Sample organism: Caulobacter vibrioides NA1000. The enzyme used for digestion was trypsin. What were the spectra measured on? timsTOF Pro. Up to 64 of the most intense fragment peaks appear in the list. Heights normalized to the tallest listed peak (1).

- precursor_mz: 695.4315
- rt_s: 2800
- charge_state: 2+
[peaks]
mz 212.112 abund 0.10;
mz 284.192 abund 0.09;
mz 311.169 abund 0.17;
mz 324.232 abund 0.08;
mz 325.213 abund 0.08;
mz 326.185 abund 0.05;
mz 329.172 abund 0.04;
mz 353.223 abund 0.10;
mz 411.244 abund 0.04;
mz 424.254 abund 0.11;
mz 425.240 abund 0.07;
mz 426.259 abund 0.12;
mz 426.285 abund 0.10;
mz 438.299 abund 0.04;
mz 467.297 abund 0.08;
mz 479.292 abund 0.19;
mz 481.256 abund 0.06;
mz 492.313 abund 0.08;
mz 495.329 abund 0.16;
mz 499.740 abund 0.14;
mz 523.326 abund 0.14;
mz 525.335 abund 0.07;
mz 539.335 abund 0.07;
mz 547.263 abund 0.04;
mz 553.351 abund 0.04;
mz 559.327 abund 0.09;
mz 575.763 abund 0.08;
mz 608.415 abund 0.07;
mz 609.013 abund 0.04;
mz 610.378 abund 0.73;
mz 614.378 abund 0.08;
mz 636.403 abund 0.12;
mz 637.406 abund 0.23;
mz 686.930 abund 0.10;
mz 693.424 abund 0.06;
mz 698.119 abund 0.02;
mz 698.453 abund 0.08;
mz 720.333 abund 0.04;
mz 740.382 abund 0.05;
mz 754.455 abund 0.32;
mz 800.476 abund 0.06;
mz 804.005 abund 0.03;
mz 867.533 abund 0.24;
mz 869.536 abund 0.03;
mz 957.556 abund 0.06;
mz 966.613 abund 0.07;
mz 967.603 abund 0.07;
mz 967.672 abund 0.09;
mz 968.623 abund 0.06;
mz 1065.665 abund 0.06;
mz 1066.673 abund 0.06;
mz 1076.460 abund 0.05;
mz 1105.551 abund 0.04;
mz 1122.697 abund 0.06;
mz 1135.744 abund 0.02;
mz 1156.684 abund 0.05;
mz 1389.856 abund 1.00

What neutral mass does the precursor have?
It is 1388.848 Da, since (m/z − 1.00728) × 2 gives that value.

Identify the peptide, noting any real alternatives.
* IGPGVVIGPGVVIGR (99%)

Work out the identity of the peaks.
311.17,internal-GPGV
424.25,b5
495.33,a6
523.33,b6
608.42,a7
610.38,y13^2
636.40,b7
686.93,prec-17^2
693.42,b8
754.46,y8
867.53,y9
966.61,y10
1065.67,y11
1066.67,y11 iso1
1122.70,y12
1389.86,prec